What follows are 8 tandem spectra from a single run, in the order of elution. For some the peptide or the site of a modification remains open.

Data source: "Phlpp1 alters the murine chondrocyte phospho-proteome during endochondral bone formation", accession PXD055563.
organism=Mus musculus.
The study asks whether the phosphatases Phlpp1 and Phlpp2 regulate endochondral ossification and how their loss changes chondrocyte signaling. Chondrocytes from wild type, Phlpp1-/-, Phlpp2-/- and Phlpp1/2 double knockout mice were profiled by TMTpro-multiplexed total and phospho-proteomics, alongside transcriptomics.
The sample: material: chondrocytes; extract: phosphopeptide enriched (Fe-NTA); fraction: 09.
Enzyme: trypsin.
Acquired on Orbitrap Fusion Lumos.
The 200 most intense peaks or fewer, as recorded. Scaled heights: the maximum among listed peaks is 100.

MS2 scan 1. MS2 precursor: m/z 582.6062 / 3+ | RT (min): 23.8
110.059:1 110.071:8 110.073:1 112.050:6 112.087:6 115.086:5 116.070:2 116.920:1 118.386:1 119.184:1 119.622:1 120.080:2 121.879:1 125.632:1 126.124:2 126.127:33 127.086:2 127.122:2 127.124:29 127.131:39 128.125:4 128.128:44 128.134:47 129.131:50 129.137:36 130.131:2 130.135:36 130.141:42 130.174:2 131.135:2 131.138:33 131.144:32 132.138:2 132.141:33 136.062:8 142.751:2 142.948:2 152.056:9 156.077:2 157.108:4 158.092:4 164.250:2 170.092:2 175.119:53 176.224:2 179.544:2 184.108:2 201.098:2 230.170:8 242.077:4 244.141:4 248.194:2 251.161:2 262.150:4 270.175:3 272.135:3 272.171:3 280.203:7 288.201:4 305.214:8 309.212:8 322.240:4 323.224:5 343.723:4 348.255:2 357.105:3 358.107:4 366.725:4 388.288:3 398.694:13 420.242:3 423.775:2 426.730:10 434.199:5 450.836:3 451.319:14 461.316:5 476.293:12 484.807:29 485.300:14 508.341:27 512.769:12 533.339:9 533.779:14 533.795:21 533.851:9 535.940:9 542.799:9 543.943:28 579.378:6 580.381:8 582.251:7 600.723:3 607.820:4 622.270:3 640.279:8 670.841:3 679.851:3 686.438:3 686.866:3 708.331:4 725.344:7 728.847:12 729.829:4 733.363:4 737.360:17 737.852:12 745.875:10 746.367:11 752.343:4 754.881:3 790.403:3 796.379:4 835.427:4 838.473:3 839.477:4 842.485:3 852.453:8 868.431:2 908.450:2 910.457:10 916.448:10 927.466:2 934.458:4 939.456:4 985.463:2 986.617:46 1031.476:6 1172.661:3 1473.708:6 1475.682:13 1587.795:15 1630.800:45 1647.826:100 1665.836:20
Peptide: (+304.21)-REFDRHS(+79.97)GSDR
Confidence in the match: 0.99
Lower-ranked matches: n/a
Precursor mass error: +0.0 ppm
Matched intensity: 46%
Precursor neutral mass: 1744.797 Da
Order taken from the database: E2-D4, R5-S7, G8-D10
Fragment annotation: immonium H = 110.07 | immonium R-NH3 = 112.09 | immonium F = 120.08 | reporter ion = 126.12 | reporter ion = 126.13 | reporter ion = 127.12 | reporter ion = 127.12 | reporter ion = 127.13 | reporter ion = 128.13 | reporter ion = 128.13 | reporter ion = 128.13 | reporter ion = 129.13 | reporter ion = 129.14 | reporter ion = 130.13 | reporter ion = 130.14 | reporter ion = 130.14 | reporter ion = 131.14 | reporter ion = 131.14 | reporter ion = 131.14 | reporter ion = 132.14 | reporter ion = 132.14 | y1-H2O = 157.11 | y1-NH3 = 158.09 | y1 = 175.12 | y2-H2O = 272.14 | whole tag = 305.21 | y7-H3PO4++ = 398.69 | b4++ = 426.73 | y4 = 434.20 | b1 = 461.32 | b7-H3PO4++ = 607.82 | y6-H3PO4 = 640.28 | b9-H3PO4++ = 679.85 | b10-H3PO4++ = 737.36 | y7-H3PO4 = 796.38 | b4-NH3 = 835.43 | b4 = 852.45 | b10-H3PO4 = 1473.71

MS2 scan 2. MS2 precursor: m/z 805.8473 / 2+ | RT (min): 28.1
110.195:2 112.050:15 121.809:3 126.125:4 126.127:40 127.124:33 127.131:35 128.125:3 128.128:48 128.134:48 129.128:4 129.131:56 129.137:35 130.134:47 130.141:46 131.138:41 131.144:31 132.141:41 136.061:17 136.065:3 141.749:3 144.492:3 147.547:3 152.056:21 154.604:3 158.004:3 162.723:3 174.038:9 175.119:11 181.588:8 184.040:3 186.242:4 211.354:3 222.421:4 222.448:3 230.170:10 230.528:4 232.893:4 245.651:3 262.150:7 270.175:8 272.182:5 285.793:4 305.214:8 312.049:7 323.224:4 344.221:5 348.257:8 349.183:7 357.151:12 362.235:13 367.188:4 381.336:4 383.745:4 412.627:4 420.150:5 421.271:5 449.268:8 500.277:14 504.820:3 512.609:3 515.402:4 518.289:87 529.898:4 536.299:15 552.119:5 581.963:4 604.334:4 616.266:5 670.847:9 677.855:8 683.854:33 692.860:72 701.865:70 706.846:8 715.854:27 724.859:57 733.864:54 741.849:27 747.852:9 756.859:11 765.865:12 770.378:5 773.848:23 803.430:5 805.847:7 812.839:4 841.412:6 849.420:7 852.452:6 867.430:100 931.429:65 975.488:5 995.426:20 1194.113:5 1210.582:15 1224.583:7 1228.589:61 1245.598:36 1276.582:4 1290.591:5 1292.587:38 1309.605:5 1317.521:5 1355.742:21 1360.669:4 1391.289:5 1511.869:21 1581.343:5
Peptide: (+304.21)-GSS(+79.97)PPSAM(+15.99)M(+15.99)SSR
Confidence in the match: 0.90
Lower-ranked matches: n/a
Precursor mass error: -0.1 ppm
Matched intensity: 44%
Precursor neutral mass: 1609.680 Da
Order taken from the database: P4-M9
Fragment annotation: reporter ion = 126.13 | reporter ion = 126.13 | reporter ion = 127.12 | reporter ion = 127.13 | reporter ion = 128.13 | reporter ion = 128.13 | reporter ion = 128.13 | reporter ion = 129.13 | reporter ion = 129.13 | reporter ion = 129.14 | reporter ion = 130.13 | reporter ion = 130.14 | reporter ion = 131.14 | reporter ion = 131.14 | reporter ion = 132.14 | y1 = 175.12 | y2 = 262.15 | whole tag = 305.21 | y3 = 349.18 | b1 = 362.24 | a2 = 421.27 | b2 = 449.27 | b3-H3PO4 = 518.29 | b3 = 616.27 | precursor-H3PO4++ = 756.86 | precursor-CH4SO++ = 773.85 | precursor++ = 805.85 | y9-CH4SO = 931.43 | y9 = 995.43

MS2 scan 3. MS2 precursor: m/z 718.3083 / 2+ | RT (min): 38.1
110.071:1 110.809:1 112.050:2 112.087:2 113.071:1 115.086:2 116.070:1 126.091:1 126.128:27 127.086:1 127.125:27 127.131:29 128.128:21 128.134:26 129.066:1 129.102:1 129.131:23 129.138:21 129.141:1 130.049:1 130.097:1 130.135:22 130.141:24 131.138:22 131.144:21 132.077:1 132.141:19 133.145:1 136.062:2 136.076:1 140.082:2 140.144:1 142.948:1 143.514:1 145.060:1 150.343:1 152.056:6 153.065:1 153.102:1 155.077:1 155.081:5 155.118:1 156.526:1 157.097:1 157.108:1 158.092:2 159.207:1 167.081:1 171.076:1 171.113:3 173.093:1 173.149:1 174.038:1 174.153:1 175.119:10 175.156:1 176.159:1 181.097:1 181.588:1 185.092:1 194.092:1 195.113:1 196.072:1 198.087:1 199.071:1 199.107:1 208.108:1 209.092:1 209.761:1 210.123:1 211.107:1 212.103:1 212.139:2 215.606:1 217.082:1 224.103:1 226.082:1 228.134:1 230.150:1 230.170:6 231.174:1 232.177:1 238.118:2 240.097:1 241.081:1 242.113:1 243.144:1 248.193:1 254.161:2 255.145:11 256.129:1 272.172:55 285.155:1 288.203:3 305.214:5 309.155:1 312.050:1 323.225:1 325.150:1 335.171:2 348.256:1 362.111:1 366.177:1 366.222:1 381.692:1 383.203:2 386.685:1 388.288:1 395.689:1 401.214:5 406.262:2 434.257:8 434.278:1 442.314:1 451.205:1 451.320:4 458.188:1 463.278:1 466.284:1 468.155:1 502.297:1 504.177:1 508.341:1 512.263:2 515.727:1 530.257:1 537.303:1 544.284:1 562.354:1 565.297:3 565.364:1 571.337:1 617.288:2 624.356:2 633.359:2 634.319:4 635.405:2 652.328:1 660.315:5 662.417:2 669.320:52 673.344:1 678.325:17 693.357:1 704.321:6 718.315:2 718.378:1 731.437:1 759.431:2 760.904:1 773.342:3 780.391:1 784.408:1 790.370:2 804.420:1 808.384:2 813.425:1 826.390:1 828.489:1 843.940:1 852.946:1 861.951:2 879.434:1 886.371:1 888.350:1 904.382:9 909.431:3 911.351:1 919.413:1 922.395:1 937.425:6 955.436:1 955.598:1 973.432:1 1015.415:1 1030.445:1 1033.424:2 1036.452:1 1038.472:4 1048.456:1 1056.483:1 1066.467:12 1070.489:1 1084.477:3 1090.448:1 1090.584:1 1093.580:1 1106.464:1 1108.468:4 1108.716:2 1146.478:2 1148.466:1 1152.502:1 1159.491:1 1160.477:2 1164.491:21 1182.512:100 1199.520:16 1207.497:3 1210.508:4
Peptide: (+304.21)-EMS(+79.97)SSEEPR
Confidence in the match: 0.75
Lower-ranked matches: (+304.21)-EMSS(+79.97)SEEPR (0.20)
Precursor neutral mass: 1434.602 Da
Fragment annotation, assuming the first: immonium R-NH3 = 112.09 | reporter ion = 126.13 | reporter ion = 127.13 | reporter ion = 127.13 | reporter ion = 128.13 | reporter ion = 128.13 | reporter ion = 129.13 | reporter ion = 129.14 | reporter ion = 129.14 | reporter ion = 130.14 | reporter ion = 130.14 | reporter ion = 131.14 | reporter ion = 131.14 | reporter ion = 132.14 | reporter ion = 133.15 | y1-H2O = 157.11 | y1-NH3 = 158.09 | y1 = 175.12 | internal SE-H2O = 199.07 | internal SE = 217.08 | y2-H2O = 254.16 | y2-NH3 = 255.15 | y2 = 272.17 | whole tag = 305.21 | y3-H2O = 383.20 | y3 = 401.21 | a1 = 406.26 | b1 = 434.26 | y4 = 530.26 | a2 = 537.30 | b2 = 565.30 | y5 = 617.29 | b3-H3PO4 = 634.32 | precursor-H3PO4++ = 669.32 | y6 = 704.32 | y7-H3PO4 = 773.34 | b5-H3PO4 = 808.38 | b5-H2O = 888.35 | y8-H3PO4 = 904.38 | b6-H3PO4 = 937.43 | b7-H3PO4 = 1066.47

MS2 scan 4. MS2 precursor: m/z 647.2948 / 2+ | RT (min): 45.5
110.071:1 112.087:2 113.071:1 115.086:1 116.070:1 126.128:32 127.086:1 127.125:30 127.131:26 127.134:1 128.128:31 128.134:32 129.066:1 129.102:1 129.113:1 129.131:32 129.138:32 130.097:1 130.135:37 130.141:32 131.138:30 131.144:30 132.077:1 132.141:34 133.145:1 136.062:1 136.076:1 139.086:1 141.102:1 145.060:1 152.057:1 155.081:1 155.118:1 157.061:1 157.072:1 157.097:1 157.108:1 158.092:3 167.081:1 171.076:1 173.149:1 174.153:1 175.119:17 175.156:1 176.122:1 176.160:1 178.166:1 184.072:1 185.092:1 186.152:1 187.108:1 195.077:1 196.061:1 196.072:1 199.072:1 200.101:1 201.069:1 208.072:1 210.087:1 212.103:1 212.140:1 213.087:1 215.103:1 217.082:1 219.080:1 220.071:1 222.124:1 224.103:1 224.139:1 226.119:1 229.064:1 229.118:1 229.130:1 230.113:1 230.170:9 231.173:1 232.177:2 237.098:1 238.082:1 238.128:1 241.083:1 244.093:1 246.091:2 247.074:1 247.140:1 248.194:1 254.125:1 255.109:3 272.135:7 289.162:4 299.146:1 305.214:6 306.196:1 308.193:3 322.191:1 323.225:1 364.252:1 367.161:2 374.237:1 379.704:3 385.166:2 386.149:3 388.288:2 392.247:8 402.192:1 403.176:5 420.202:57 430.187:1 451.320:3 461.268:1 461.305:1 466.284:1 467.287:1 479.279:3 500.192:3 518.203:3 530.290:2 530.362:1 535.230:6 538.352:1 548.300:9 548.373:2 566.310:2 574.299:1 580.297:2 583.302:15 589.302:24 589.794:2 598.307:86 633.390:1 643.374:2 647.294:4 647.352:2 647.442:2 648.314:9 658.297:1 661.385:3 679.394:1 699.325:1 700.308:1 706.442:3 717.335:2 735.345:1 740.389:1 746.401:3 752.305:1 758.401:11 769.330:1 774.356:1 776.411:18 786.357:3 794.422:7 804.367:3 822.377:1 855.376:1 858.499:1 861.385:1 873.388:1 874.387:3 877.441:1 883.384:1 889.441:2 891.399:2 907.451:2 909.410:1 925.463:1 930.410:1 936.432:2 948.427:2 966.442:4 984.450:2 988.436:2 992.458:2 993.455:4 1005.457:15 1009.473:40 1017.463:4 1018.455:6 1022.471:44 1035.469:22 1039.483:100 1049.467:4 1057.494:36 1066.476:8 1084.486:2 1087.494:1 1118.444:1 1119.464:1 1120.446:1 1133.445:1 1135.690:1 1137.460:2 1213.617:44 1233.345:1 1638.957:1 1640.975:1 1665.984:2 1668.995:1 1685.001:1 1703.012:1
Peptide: (+304.21)-SSS(+79.97)LDMNR
Confidence in the match: 0.98
Lower-ranked matches: n/a
Precursor mass error: -0.5 ppm
Matched intensity: 54%
Precursor neutral mass: 1292.575 Da
Order taken from the database: S3-L4
Fragment annotation: immonium R-NH3 = 112.09 | reporter ion = 126.13 | reporter ion = 127.13 | reporter ion = 127.13 | reporter ion = 127.13 | reporter ion = 128.13 | reporter ion = 128.13 | immonium R = 129.11 | reporter ion = 129.13 | reporter ion = 129.14 | reporter ion = 130.14 | reporter ion = 130.14 | reporter ion = 131.14 | reporter ion = 131.14 | reporter ion = 132.14 | reporter ion = 133.15 | y1-H2O = 157.11 | y1-NH3 = 158.09 | y1 = 175.12 | y1 isotope = 176.12 | y2-NH3 = 272.14 | y2 = 289.16 | whole tag = 305.21 | a1 = 364.25 | b1 = 392.25 | y3-H2O = 402.19 | y3-NH3 = 403.18 | y3 = 420.20 | b2-H2O = 461.27 | b2 = 479.28 | y4-NH3 = 518.20 | y4 = 535.23 | b3-H3PO4 = 548.30 | precursor-H3PO4++ = 598.31 | precursor++ = 647.29 | b4-H3PO4 = 661.39 | y6-H3PO4 = 717.34 | b5-H3PO4 = 776.41 | y7-H3PO4 = 804.37 | b5 = 874.39 | b6-H3PO4 = 907.45 | b7 = 1119.46

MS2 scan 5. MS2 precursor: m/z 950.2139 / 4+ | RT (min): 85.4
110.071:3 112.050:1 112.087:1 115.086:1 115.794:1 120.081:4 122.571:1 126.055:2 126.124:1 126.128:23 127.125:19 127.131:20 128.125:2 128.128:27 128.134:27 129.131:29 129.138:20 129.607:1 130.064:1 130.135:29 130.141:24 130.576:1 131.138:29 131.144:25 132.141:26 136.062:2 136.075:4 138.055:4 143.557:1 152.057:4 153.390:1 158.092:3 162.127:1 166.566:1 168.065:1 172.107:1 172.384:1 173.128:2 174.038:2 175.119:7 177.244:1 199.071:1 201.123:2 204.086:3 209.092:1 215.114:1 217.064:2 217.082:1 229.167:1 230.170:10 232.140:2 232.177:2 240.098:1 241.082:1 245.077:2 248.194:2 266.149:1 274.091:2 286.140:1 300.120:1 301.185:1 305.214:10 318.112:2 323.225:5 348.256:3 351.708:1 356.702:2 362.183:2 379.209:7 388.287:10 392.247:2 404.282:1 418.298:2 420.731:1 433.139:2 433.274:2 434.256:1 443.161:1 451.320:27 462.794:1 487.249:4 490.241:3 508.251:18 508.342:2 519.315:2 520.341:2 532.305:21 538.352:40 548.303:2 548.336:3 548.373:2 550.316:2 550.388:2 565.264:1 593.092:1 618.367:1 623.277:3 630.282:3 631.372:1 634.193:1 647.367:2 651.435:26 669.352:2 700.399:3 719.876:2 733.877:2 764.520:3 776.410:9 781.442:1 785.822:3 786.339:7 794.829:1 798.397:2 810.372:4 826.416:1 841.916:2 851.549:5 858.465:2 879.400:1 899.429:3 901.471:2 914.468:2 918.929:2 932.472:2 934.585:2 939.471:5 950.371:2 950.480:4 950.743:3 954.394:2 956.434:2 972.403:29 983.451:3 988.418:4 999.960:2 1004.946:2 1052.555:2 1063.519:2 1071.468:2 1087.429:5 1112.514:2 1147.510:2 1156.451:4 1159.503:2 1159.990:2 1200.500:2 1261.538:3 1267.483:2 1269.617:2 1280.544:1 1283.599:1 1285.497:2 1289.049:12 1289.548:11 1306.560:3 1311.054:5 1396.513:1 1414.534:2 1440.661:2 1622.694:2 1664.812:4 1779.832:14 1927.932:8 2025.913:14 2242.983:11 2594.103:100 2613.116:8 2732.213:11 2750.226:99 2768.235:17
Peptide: (+304.21)-SGT(+79.97)PTQDEM(+15.99)MDK(+304.21)PTSSSVDTM(+15.99)SLLSK(+304.21)
Confidence in the match: 0.65
Lower-ranked matches: (+304.21)-SGTPT(+79.97)QDEMM(+15.99)DK(+304.21)PTSSSVDTM(+15.99)SLLSK(+304.21) (0.15); (+304.21)-SGTPT(+79.97)QDEM(+15.99)MDK(+304.21)PTSSSVDTM(+15.99)SLLSK(+304.21) (0.15)
Precursor neutral mass: 3796.826 Da
Fragment annotation, assuming the first: reporter ion = 126.12 | reporter ion = 126.13 | reporter ion = 127.13 | reporter ion = 127.13 | reporter ion = 128.13 | reporter ion = 128.13 | reporter ion = 128.13 | reporter ion = 129.13 | reporter ion = 129.14 | reporter ion = 130.14 | reporter ion = 130.14 | reporter ion = 131.14 | reporter ion = 131.14 | reporter ion = 132.14 | internal PTS = 286.14 | whole tag = 305.21 | b1 = 392.25 | y1 = 451.32 | y2-H2O = 520.34 | b3-H3PO4 = 532.31 | y2 = 538.35 | y7++ = 550.32 | b3 = 630.28 | y3 = 651.44 | y4 = 764.52 | b5-H2O = 810.37 | internal M(+15.99)MDK(+304.21) = 826.42 | y5 = 851.55 | b6-H3PO4 = 858.47 | y6-CH4SO = 934.59 | b6 = 956.43 | b12-NH3++ = 1004.95 | b14-H3PO4++ = 1063.52 | b7 = 1071.47 | b14++ = 1112.51 | b15-NH3++ = 1147.51 | b8 = 1200.50 | b18-H2O++ = 1283.60 | b12-H3PO4 = 1927.93 | b12 = 2025.91

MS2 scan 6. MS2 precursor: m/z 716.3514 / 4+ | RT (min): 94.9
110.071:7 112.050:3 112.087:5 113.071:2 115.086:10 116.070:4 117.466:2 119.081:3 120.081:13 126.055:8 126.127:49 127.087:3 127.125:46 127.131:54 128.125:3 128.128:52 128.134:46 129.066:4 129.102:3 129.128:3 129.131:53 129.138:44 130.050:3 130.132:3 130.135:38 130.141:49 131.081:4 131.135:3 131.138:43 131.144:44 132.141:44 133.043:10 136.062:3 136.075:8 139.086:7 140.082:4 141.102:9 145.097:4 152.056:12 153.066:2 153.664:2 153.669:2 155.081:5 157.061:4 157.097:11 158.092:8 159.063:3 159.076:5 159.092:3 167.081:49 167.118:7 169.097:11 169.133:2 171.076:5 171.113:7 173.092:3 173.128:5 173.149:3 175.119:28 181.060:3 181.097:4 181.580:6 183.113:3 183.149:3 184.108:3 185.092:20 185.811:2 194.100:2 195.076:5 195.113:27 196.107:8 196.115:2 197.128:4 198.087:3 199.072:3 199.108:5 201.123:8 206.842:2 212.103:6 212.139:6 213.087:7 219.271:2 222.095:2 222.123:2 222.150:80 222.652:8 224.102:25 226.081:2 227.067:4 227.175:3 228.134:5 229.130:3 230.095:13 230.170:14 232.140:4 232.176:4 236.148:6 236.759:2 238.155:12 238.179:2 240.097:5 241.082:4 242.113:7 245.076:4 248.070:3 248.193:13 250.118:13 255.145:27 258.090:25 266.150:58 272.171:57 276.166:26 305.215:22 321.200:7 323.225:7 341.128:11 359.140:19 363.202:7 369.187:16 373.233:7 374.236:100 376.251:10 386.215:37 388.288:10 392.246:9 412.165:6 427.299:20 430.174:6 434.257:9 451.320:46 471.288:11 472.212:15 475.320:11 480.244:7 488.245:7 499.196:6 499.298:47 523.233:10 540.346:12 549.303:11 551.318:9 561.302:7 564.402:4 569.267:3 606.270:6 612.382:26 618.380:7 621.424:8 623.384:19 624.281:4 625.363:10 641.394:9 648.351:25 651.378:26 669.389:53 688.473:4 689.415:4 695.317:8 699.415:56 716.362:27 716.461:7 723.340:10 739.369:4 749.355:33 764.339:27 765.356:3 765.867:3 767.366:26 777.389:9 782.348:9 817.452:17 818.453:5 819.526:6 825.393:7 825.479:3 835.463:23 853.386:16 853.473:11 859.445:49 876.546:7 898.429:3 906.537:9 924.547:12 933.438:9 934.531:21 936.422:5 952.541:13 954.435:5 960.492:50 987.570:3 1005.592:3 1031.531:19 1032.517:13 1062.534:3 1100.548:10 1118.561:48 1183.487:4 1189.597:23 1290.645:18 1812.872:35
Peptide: (+304.21)-S(+79.97)PPTPSVPPAPC(+57.02)TASATC(+57.02)SLLNPR
Confidence in the match: 0.99
Lower-ranked matches: n/a
Precursor mass error: -0.4 ppm
Matched intensity: 53%
Precursor neutral mass: 2861.376 Da
Order taken from the database: P3-T4, P5-V7, P8-C12
Fragment annotation: immonium R-NH3 = 112.09 | reporter ion = 126.13 | reporter ion = 127.13 | reporter ion = 127.13 | reporter ion = 128.13 | reporter ion = 128.13 | reporter ion = 128.13 | reporter ion = 129.13 | reporter ion = 129.13 | reporter ion = 129.14 | reporter ion = 130.13 | reporter ion = 130.14 | reporter ion = 130.14 | reporter ion = 131.14 | reporter ion = 131.14 | reporter ion = 131.14 | reporter ion = 132.14 | immonium C(cam) = 133.04 | y1-NH3 = 158.09 | y1 = 175.12 | y2-NH3 = 255.15 | internal PPA = 266.15 | y2 = 272.17 | whole tag = 305.22 | internal PC(+57.02)T-H2O = 341.13 | internal PC(+57.02)T = 359.14 | internal PPAP = 363.20 | y3-NH3 = 369.19 | y3 = 386.22 | internal APC(+57.02)T = 430.17 | b2-H3PO4 = 471.29 | b1 = 472.21 | internal PPTPS = 480.24 | y4 = 499.30 | internal PPAPC(+57.02) = 523.23 | internal PSVPPA = 549.30 | b2 = 569.27 | y5 = 612.38 | internal PPAPC(+57.02)T = 624.28 | b4-H3PO4 = 669.39 | y6 = 699.42 | a4 = 739.37 | b4-H2O = 749.36 | y14-H2O++ = 765.36 | b4 = 767.37 | b6-H3PO4 = 853.47 | y7 = 859.45 | y17-NH3++ = 898.43 | b6-H2O = 933.44 | b7-H3PO4 = 952.54 | y8 = 960.49 | y9 = 1031.53 | b7-H2O = 1032.52 | y10-H2O = 1100.55 | y10 = 1118.56 | y11 = 1189.60 | y12 = 1290.65 | y17 = 1812.87

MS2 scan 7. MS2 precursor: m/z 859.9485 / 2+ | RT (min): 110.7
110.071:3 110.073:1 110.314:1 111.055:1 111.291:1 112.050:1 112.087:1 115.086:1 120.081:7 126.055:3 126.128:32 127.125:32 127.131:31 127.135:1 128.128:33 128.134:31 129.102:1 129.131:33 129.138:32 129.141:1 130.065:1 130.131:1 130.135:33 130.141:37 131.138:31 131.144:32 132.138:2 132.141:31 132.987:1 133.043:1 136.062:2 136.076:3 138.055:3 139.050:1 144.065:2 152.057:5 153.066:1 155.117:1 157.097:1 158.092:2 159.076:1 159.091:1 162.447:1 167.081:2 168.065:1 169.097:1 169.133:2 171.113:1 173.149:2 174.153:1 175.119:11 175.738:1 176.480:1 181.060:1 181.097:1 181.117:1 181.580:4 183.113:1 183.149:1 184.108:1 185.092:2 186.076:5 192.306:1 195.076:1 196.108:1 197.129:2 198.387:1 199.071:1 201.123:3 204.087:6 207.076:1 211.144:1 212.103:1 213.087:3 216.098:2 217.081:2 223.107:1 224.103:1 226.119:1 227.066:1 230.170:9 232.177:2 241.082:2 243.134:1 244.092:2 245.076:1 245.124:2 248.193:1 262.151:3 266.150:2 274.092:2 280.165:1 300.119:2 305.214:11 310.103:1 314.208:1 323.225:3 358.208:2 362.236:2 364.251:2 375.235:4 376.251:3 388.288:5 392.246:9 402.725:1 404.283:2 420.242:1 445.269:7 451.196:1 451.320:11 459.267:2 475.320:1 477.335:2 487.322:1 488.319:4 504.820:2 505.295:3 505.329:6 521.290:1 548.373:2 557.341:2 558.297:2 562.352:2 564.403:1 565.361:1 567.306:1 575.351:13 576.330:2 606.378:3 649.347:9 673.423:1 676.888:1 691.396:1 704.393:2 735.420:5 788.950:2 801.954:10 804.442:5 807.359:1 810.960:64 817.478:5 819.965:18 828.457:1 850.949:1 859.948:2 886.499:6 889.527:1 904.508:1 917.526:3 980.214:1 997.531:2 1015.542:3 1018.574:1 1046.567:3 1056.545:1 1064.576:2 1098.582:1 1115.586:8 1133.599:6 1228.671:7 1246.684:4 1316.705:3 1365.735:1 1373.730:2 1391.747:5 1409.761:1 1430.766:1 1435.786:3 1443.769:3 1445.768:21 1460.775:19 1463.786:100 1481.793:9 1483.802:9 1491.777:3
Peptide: (+304.21)-SLTES(+79.97)LESILSR
Confidence in the match: 0.99
Lower-ranked matches: n/a
Precursor mass error: +0.0 ppm
Matched intensity: 57%
Precursor neutral mass: 1717.882 Da
Order taken from the database: none
Fragment annotation: immonium R-NH3 = 112.09 | reporter ion = 126.13 | reporter ion = 127.13 | reporter ion = 127.13 | reporter ion = 127.14 | reporter ion = 128.13 | reporter ion = 128.13 | reporter ion = 129.13 | reporter ion = 129.14 | reporter ion = 129.14 | reporter ion = 130.13 | reporter ion = 130.14 | reporter ion = 130.14 | reporter ion = 131.14 | reporter ion = 131.14 | reporter ion = 132.14 | reporter ion = 132.14 | y1-NH3 = 158.09 | y1 = 175.12 | y2-NH3 = 245.12 | y2 = 262.15 | whole tag = 305.21 | internal SIL = 314.21 | y3-NH3 = 358.21 | a1 = 364.25 | y3 = 375.24 | b1 = 392.25 | a2 = 477.34 | b2-H2O = 487.32 | y4 = 488.32 | b2 = 505.33 | y5-H2O = 557.34 | y5 = 575.35 | b3 = 606.38 | y6 = 704.39 | b4 = 735.42 | b5-H3PO4 = 804.44 | precursor-H3PO4++ = 810.96 | y7 = 817.48 | precursor-H2O++ = 850.95 | precursor++ = 859.95 | y8-H3PO4 = 886.50 | b6-H3PO4 = 917.53 | y9-H3PO4 = 1015.54 | b7-H3PO4 = 1046.57 | b8-H3PO4 = 1133.60 | b9-H3PO4 = 1246.68

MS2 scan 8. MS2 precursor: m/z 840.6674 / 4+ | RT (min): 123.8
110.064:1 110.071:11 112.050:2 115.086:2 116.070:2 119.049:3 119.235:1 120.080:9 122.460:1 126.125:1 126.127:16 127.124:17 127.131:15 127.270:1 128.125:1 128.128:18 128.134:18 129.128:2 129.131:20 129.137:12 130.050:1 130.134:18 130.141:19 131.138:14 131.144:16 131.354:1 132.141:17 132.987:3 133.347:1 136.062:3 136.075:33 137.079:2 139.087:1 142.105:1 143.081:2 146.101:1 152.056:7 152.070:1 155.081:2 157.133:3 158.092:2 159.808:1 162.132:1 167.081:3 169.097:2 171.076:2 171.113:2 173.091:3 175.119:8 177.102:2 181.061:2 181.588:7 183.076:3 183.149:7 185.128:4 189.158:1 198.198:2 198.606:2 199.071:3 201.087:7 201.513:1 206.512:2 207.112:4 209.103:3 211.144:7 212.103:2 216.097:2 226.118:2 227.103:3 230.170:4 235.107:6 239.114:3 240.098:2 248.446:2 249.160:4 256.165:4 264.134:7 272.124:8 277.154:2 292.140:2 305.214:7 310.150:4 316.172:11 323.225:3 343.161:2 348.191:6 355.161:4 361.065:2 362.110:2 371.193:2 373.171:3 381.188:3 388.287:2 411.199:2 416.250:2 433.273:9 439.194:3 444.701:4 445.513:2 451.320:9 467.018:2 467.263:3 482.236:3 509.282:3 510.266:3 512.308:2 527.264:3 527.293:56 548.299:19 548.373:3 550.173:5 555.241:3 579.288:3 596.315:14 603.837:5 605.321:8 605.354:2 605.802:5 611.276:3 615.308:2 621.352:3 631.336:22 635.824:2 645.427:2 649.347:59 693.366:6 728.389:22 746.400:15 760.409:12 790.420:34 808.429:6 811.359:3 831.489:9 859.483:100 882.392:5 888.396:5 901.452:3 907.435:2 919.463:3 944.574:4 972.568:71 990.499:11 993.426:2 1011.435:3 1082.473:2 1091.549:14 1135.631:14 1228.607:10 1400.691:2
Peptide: (+304.21)-QDTPLLYALAAEAEATAHTAEPPS(+79.97)PPASR
Confidence in the match: 0.99
Lower-ranked matches: n/a
Precursor mass error: -0.1 ppm
Matched intensity: 80%
Precursor neutral mass: 3358.640 Da
Order taken from the database: A8-E21, P22-S24, P25-S28
Fragment annotation: immonium H = 110.07 | internal AA-CO = 115.09 | reporter ion = 126.13 | reporter ion = 126.13 | reporter ion = 127.12 | reporter ion = 127.13 | reporter ion = 128.13 | reporter ion = 128.13 | reporter ion = 128.13 | reporter ion = 129.13 | reporter ion = 129.13 | reporter ion = 129.14 | reporter ion = 130.13 | reporter ion = 130.14 | reporter ion = 131.14 | reporter ion = 131.14 | reporter ion = 132.14 | immonium Y = 136.08 | immonium Y isotope = 137.08 | internal AA = 143.08 | internal AT-H2O = 155.08 | internal AL-CO = 157.13 | y1-NH3 = 158.09 | internal PA = 169.10 | internal AT = 173.09 | y1 = 175.12 | internal AE-H2O = 183.08 | internal PL-CO = 183.15 | internal AL = 185.13 | internal AE = 201.09 | y4-NH3++ = 207.11 | internal AH = 209.10 | internal PL = 211.14 | internal EP = 227.10 | internal YA = 235.11 | internal HT = 239.11 | internal LY-CO = 249.16 | internal ALA = 256.17 | internal AAE = 272.12 | internal LY = 277.15 | internal TAH-H2O = 292.14 | whole tag = 305.21 | internal TAH = 310.15 | internal AAEA = 343.16 | internal LYA = 348.19 | internal PPS(+79.97) = 362.11 | internal AEAT = 373.17 | internal ATAH = 381.19 | internal TAHT = 411.20 | b1 = 433.27 | internal HTAE = 439.19 | y8++ = 444.70 | y5-H2O = 509.28 | y5-NH3 = 510.27 | y5 = 527.29 | b2 = 548.30 | y6-H3PO4 = 596.32 | a3 = 621.35 | b3-H2O = 631.34 | b3 = 649.35 | y7-H3PO4 = 693.37 | b4-H2O = 728.39 | b4 = 746.40 | y8-H3PO4 = 790.42 | a5 = 831.49 | b5 = 859.48 | y8 = 888.40 | y9-H3PO4 = 919.46 | a6 = 944.57 | b6 = 972.57 | y10-H3PO4 = 990.50 | y11-H3PO4 = 1091.55 | b7 = 1135.63 | y12-H3PO4 = 1228.61 | y14-H3PO4 = 1400.69